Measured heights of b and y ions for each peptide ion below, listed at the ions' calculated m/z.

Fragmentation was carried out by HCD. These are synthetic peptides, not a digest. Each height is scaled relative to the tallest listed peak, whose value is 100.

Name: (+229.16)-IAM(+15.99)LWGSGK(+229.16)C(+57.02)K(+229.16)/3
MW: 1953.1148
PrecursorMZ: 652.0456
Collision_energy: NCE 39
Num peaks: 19
343.254 100 b1+
376.276 41 y1+
414.291 71 b2+
447.286 7 y3++
475.797 28 y4++
519.312 21 y5++
536.306 30 y2+
547.823 40 y6++
561.327 19 b3+
640.863 40 y7++
674.411 8 b4+
697.405 30 y8++
709.915 3 b9++
806.441 6 y10++
950.586 8 y4+
1037.618 8 y5+
1094.639 23 y6+
1280.719 8 y7+
1578.854 5 b10+

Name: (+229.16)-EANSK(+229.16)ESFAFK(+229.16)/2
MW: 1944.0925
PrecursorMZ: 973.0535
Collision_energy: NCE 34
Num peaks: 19
359.213 31 b1+
376.276 100 y1+
430.250 14 b2+
523.344 34 y2+
544.293 18 b3+
559.316 10 b6++
594.381 23 y3+
631.325 8 b4+
741.450 15 y4+
793.951 20 y10++
828.482 27 y5+
957.524 18 y6+
988.583 23 b5+
1117.625 34 b6+
1204.657 14 b7+
1351.726 25 b8+
1422.763 22 b9+
1569.831 14 b10+
1586.894 15 y10+

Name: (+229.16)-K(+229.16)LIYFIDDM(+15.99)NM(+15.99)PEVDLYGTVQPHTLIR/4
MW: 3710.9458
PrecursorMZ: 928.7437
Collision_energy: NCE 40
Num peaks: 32
175.119 25 y1+
288.203 6 y2+
294.218 6 b1++
320.200 4 y5++
350.760 12 b2++
401.287 8 y3+
407.302 35 b3++
488.833 44 b4++
502.335 12 y4+
561.325 2 y10++
562.368 60 b5++
587.428 14 b1+
618.910 28 b6++
639.394 9 y5+
676.423 47 b7++
700.512 13 b2+
733.937 100 b8++
736.446 54 y6+
807.454 29 b9++
813.596 19 b3+
864.476 48 b10++
937.993 6 b11++
963.573 12 y8+
976.660 17 b4+
1064.621 12 y9+
1121.643 51 y10+
1236.812 8 b6+
1284.706 31 y11+
1351.839 7 b7+
1397.790 11 y12+
1512.817 11 y13+
1613.901 4 b9+

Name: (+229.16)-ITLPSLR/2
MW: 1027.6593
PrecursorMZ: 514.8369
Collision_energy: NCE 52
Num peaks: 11
175.119 100 y1+
288.203 9 y2+
343.254 57 b1+
375.235 3 y3+
444.302 80 b2+
472.288 17 y4+
557.386 35 b3+
585.372 4 y5+
654.439 2 b4+
686.420 4 y6+
741.471 3 b5+

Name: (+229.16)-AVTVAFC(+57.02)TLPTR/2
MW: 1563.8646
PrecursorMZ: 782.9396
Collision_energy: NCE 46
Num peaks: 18
175.119 56 y1+
276.167 4 y2+
301.207 100 b1+
373.219 30 y3+
400.276 54 b2+
486.303 15 y4+
501.323 72 b3+
587.351 7 y5+
600.392 65 b4+
671.429 84 b5+
747.382 5 y6+
818.497 17 b6+
894.450 4 y7+
965.487 6 y8+
978.528 5 b7+
1064.556 3 y9+
1165.603 5 y10+
1264.672 4 y11+

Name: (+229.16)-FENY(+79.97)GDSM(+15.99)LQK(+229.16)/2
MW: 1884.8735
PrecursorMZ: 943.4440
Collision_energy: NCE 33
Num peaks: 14
376.276 100 y1+
377.239 68 b1+
504.334 54 y2+
506.281 69 b2+
617.418 28 y3+
620.324 31 b3+
851.486 47 y5+
1023.534 10 y7+
1035.402 96 b6+
1122.434 8 b7+
1269.470 4 b8+
1380.607 10 y9+
1382.554 4 b9+
1510.612 9 b10+